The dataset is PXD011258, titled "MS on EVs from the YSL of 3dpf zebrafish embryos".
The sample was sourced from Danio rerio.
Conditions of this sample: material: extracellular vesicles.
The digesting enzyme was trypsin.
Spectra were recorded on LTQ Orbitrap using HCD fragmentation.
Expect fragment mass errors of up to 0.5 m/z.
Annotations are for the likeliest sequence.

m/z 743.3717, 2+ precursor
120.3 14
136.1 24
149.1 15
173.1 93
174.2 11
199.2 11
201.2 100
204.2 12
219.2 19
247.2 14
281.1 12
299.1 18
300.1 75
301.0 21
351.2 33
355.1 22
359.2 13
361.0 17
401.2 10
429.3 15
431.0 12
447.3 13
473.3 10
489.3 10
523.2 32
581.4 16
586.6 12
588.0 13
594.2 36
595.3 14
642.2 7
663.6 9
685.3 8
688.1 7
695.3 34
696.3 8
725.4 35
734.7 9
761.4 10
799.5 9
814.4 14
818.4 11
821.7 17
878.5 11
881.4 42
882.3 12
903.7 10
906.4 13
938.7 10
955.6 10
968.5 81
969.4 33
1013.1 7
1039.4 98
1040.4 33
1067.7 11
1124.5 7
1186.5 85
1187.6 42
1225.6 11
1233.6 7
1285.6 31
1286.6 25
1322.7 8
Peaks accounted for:
* 173.1 = a2
* 201.2 = b2
* 204.2 = y2
* 300.1 = b3
* 351.2 = y3
* 429.3 = b4-H2O
* 447.3 = b4
* 523.2 = y5
* 594.2 = y6
* 595.3 = y6 13C
* 695.3 = y7
* 696.3 = y7 13C
* 881.4 = y8
* 882.3 = y8 13C
* 968.5 = y9
* 969.4 = y9 13C
* 1039.4 = y10
* 1040.4 = y10 13C
* 1186.5 = y11
* 1187.6 = y11 13C
* 1285.6 = y12
* 1286.6 = y12 13C
Candidates, best first:
- SIVFASWTAGDFGK - very strong
PTMs: none
Theoretical neutral mass: 1484.7300 Da
Mass error: -0.8 ppm
Bonds covered: 10 of 13
Measured neutral mass: 1484.729 Da
Residues the ladder does not order: S1-I2, G10-D11, G13-K14